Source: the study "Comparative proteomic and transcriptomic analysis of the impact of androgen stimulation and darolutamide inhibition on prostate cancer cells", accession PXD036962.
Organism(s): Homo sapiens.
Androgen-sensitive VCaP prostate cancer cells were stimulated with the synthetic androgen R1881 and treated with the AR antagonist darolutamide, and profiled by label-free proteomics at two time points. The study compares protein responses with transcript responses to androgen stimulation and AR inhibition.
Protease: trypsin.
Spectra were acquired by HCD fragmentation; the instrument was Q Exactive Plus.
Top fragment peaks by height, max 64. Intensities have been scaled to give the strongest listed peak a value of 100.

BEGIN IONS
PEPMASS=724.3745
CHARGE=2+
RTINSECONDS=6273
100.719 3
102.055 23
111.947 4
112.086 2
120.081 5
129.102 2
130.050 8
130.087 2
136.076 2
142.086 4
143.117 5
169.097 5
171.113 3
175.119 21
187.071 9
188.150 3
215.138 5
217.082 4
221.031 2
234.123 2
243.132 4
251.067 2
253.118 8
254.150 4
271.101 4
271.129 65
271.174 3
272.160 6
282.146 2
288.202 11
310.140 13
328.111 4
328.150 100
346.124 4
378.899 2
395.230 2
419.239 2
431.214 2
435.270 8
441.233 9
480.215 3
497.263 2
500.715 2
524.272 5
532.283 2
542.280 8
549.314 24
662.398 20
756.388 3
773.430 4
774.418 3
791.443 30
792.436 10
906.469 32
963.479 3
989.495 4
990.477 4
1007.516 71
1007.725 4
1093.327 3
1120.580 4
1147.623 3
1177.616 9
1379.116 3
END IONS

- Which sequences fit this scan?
  #1 [Formyl]-LEGLTDEINFLR	high, 90%

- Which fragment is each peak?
  102.055 imm(E)
112.086 imm(R-NH3)
120.081 imm(F)
142.086 b1
143.117 int(GL-CO)
171.113 int(GL)
175.119 y1
187.071 int(EG)
215.138 int(LT)
217.082 int(TD)
243.132 a2
253.118 b2-H2O
254.150 int(GLT-H2O)
271.129 b2
271.174 y2-NH3
272.160 int(GLT)
288.202 y2
310.140 b3-H2O
328.111 int(TDE-H2O)
328.150 b3
346.124 int(TDE)
435.270 y3
441.233 b4
524.272 b5-H2O
532.283 y4-NH3
542.280 b5
549.314 y4
662.398 y5
773.430 y6-H2O
774.418 y6-NH3
791.443 y6
906.469 y7
989.495 y8-H2O
990.477 y8-NH3
1007.516 y8
1177.616 y10

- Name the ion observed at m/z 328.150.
  The annotation at m/z 328.150 is b3, which stands for the first 3 residues (LEG), charge 1+.